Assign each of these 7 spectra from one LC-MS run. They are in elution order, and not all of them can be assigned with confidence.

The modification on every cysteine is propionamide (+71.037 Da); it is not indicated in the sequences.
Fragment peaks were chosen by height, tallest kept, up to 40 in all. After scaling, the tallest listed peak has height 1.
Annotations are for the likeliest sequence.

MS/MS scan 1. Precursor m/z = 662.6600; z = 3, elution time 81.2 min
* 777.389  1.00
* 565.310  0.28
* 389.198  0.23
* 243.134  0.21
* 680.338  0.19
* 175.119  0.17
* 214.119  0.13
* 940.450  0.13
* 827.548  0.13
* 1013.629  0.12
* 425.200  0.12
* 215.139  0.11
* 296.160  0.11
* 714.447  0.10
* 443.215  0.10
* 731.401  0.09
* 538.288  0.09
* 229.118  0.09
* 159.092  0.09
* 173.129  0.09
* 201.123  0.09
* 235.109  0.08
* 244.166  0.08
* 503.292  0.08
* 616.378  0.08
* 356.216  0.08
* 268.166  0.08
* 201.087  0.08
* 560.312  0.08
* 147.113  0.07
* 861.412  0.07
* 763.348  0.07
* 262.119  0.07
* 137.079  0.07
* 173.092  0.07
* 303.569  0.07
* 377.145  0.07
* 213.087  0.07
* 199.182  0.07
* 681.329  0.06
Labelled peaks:
175.119: y1
565.310: y4
680.338: y5
777.389: y6
389.198: y6 2+
940.450: y7
201.087: b2
443.215: b4
296.160: b3-H2O
425.200: b4-H2O
538.288: b5-H2O
173.092: a2
201.123: int(LD-CO)
213.087: int(PD)
215.139: int(LE-CO)
229.118: int(LD)
243.134: int(LE)
262.119: int(FN)
356.216: int(LEL)
377.145: int(DFN)
Shortlist:
#1 EALELLDFNYPDQYVR picked at isotope +1 (confidence 0.90)
Intensity explained: 66% | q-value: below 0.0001

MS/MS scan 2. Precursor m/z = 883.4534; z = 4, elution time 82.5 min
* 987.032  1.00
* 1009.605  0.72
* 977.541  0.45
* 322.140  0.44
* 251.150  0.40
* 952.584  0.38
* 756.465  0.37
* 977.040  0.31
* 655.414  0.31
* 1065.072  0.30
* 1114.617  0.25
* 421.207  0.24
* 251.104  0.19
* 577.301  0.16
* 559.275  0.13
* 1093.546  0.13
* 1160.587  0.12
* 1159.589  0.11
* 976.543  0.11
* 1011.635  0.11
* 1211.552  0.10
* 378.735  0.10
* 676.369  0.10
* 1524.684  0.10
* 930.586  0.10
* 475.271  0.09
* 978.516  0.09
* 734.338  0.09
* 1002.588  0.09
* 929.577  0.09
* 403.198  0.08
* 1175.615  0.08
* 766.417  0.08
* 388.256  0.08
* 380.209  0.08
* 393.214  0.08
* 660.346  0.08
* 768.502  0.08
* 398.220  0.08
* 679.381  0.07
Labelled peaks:
475.271: y4
660.346: y6
251.150: b2
398.220: b3
766.417: b7
380.209: b3-H2O
Shortlist:
#1 HLFTGPILSGHQDVFNKPTLNSFM(ox)GLGQAAWK picked at isotope +3 (confidence 0.30)
#2 HLFTGPILSGHQDVFN(deam)KPTLNSFM(ox)GLGQAAWK picked at isotope +2 (confidence 0.10)
#3 HLFTGPILSGHQDVFNKPTLN(deam)SFM(ox)GLGQAAWK picked at isotope +2 (confidence 0.10)
Either deamidation, or the instrument picked a heavier isotope.

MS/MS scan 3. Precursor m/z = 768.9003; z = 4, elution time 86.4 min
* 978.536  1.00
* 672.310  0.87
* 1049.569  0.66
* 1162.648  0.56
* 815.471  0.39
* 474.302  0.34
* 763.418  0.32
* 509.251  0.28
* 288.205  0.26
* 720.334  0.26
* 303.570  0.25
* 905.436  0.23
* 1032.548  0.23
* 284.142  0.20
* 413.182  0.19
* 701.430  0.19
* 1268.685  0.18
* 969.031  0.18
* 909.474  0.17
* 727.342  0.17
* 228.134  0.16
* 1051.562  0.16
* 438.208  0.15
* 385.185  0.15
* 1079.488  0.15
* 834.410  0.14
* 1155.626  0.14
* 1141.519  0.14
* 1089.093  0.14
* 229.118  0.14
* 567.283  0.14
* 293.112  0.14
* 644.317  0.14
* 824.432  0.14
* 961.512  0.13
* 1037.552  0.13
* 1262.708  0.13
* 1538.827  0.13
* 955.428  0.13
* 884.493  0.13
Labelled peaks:
288.205: y2
474.302: y4
701.430: y6
815.471: y7
978.536: y8
1049.569: y9
1162.648: y10
438.208: b5
509.251: b6
672.310: b7
385.185: b8 2+
955.428: b9
1141.519: b11
720.334: b14 2+
834.410: b16 2+
905.436: b18 2+
961.512: y8-NH3
1032.548: y9-NH3
644.317: a7
228.134: int(LN)
229.118: int(LD)
284.142: int(PW)
413.182: int(PWE)
Shortlist:
#1 ASHAAAYPWEGLNALDAAVLAYNNLSVLR picked at isotope +2 (confidence 0.99)
Intensity explained: 71% | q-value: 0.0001

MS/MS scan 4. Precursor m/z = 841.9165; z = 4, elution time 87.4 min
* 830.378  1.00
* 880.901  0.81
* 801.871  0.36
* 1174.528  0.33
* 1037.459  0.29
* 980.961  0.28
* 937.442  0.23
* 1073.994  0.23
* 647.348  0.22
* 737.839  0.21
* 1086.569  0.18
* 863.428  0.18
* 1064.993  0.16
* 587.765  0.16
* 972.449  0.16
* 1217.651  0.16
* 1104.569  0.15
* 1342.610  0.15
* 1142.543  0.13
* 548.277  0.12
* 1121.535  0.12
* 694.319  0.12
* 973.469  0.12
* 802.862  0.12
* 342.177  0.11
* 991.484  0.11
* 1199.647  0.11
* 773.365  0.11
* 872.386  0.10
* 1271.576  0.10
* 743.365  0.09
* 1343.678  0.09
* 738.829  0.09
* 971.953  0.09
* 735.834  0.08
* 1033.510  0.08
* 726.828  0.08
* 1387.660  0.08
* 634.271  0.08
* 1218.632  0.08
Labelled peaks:
548.277: y5
647.348: y6
863.428: y8
1037.459: y9
1174.528: y10
587.765: y10 2+
694.319: y13 2+
737.839: y14 2+
773.365: y15 2+
801.871: y16 2+
830.378: y17 2+
880.901: y18 2+
937.442: y19 2+
980.961: y20 2+
1073.994: y21 2+
991.484: b9
1104.569: b10
1217.651: b11
872.386: y18-NH3 2+
971.953: y20-H2O 2+
972.449: y20-NH3 2+
1064.993: y21-H2O 2+
1121.535: y22-H2O 2+
973.469: b9-H2O
1086.569: b10-H2O
1199.647: b11-H2O
Shortlist:
#1 ALFGTIDSWLIWSLTGGASGGVHCTDVTNASR picked at isotope +1 (confidence 0.99)
Intensity explained: 82% | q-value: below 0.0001

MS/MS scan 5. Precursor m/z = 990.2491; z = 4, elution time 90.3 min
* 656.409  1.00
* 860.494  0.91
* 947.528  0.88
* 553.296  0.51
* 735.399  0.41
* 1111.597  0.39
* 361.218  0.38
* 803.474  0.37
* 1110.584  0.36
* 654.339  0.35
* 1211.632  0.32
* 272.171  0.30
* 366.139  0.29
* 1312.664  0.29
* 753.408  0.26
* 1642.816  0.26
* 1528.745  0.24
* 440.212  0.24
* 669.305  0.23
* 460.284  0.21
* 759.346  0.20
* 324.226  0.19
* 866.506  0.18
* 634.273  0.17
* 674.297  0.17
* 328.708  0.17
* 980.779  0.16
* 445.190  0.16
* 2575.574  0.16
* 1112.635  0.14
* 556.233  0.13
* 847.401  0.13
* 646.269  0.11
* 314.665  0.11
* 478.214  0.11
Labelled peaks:
361.218: y3
460.284: y4
656.409: y6
328.708: y6 2+
803.474: y7
860.494: y8
947.528: y9
1110.584: y10
1211.632: y11
1312.664: y12
1528.745: y14
440.212: b4
553.296: b5
654.339: b6
753.408: b7
866.506: b8
1642.816: y30-H2O 2+
735.399: b7-H2O
324.226: int(PLL)
445.190: int(TVED)
1111.597: y10 13C
Shortlist:
#1 NDPLLTVLTQDSMTVEDVETIISETTYSGFPVVVSR picked at isotope +2 (confidence 0.85)
Intensity explained: 77% | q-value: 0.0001

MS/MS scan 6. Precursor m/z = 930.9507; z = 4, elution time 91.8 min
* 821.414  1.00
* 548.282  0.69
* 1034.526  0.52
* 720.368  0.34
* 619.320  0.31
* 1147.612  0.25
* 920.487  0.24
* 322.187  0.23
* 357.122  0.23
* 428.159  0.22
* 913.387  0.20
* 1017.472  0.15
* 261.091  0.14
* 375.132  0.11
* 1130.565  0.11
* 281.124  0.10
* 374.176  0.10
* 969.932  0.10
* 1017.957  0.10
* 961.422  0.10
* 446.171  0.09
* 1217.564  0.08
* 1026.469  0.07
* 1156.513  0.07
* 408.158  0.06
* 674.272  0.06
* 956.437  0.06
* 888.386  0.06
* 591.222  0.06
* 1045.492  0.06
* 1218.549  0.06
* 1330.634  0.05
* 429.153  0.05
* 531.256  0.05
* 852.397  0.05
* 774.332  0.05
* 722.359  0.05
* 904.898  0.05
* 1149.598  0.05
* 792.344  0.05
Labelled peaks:
322.187: y2
548.282: y4
619.320: y5
720.368: y6
821.414: y7
920.487: y8
1034.526: y9
1147.612: y10
375.132: b3
446.171: b4
913.387: b15 2+
969.932: b16 2+
1026.469: b17 2+
1156.513: b19 2+
531.256: y4-NH3
357.122: b3-H2O
428.159: b4-H2O
591.222: b5-H2O
961.422: b16-NH3 2+
1017.472: b17-H2O 2+
1017.957: b17-NH3 2+
261.091: int(ME)
374.176: int(LME)
408.158: int(MEF)
Shortlist:
#1 ENMAYTVECLRDDVDILMEFLLNVTTAPEFR picked at isotope +2 (confidence 0.90)
Intensity explained: 84% | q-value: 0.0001

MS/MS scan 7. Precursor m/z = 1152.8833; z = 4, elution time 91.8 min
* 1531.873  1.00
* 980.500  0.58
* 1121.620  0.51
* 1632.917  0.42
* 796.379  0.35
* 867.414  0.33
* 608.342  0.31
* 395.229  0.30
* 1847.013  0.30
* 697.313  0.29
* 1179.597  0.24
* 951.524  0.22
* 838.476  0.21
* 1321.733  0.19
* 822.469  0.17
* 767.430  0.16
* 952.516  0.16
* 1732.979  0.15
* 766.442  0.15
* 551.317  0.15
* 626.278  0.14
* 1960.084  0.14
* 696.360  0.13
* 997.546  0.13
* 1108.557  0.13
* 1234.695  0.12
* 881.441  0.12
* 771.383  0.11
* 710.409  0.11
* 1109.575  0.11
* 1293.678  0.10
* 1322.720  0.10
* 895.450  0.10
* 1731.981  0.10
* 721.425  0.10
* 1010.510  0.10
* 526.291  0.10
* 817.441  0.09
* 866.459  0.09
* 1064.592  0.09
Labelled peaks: none made
Shortlist: unidentified

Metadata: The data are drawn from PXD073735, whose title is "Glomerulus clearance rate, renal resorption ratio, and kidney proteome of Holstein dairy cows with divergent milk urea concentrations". The analysed material came from Bos taurus. Conditions of this sample: strain: German Holstein; material: kidney cortex and medulla; medium: total mixed ration, 15% crude protein. For digestion, trypsin was used. Instrument = Q Exactive HF.